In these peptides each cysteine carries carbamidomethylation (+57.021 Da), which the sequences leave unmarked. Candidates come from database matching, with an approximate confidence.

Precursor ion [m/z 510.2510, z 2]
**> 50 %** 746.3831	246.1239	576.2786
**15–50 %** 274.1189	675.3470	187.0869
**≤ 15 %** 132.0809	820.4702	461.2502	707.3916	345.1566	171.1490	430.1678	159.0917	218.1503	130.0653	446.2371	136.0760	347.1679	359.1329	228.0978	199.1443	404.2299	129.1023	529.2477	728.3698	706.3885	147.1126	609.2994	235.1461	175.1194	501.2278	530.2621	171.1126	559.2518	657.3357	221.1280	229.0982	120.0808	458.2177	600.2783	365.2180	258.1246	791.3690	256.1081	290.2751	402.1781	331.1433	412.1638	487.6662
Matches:
* SWAVN[+0.9840]GWAK	near certain
PTMs: deamidation on N5; Calculated monoisotopic mass: 1018.4872 Da; Error: +0.2 ppm; Explained intensity: 69%; Observed mass: 1018.487 Da; Residues the ladder does not order: S1-W2
Assigned peaks: 746.3831: y7; 246.1239: a2; 576.2786: y5; 274.1189: b2; 675.3470: y6; 461.2502: y4; 345.1566: b3; 159.0917: imm. W; 218.1503: y2; 359.1329: internal-N[+0.9840]GW; 404.2299: y3; 129.1023: y1-H2O; 147.1126: y1; 171.1126: internal-AV; 559.2518: b5; 458.2177: y8-NH3++; 258.1246: internal-WA; 256.1081: b2-H2O

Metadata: Species in the dataset: Spodoptera frugiperda and Trichoplusia ni. Experimental condition: strain: High Five; material: cells; extract: tryptic peptides, high pH reversed-phase prefractionated; method: MaxQuant Andromeda peak list, HCD FTMS. Digest: trypsin. Fragment m/z values are singly charged equivalents where a charge could be assigned, and as recorded otherwise.